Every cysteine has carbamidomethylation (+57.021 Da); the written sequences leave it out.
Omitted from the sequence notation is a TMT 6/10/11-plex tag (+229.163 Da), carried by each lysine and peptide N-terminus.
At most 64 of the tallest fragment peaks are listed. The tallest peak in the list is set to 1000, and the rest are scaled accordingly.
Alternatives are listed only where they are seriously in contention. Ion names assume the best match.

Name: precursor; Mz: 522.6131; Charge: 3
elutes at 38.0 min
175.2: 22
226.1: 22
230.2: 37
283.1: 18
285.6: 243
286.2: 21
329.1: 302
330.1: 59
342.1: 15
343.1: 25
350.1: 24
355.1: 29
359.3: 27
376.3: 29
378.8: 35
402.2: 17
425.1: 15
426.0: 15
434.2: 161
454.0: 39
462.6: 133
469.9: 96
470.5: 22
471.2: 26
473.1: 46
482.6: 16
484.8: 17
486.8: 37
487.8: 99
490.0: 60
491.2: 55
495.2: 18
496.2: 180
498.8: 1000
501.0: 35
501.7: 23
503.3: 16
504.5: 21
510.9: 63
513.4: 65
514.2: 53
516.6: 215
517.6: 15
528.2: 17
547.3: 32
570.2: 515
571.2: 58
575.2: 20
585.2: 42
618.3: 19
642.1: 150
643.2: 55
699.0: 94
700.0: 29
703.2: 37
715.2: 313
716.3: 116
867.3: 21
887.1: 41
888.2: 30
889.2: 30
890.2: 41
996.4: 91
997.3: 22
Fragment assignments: y4 at 473.1 | y5 +P at 570.2 | y5 2+ at 285.6 | y6 +E at 699.0 | y6 2+ at 350.1 | y8 2+ +PQ at 462.6 | b1 +L at 343.1 | b2 +Q at 471.2 | b3 +G at 528.2 | b4 +G at 585.2 | b5 +G at 642.1 | b7 +PQ at 867.3 | b7 2+ at 434.2 | b8 +E at 996.4 | b8 2+ at 498.8 | b9 2+ +P at 547.3 | parent-H2O 3+ at 516.6 | y5 iso1 at 571.2 | b5 iso1 at 643.2 | y6 iso1 at 700.0 | b8 iso1 at 997.3
Proposed sequence: LQGGGPQEPPNSR, probability 99%
PTMs: only the fixed ones
Chemical formula: C63[13C]4H109N20[15N]O22
Theoretical neutral mass: 1564.8161 Da
Cleavages seen: 8 of 12
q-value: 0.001
Protein match: Kinesin light chain (Klc2, Q91YS4)
Residues: 561-573
Species: Mus musculus
Measured neutral mass: 1564.817 Da

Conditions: The sample was prepared from Mus musculus. Proteolysis was carried out with trypsin. Fragmentation by CID. The fragment scans are low resolution (about ±0.5 m/z).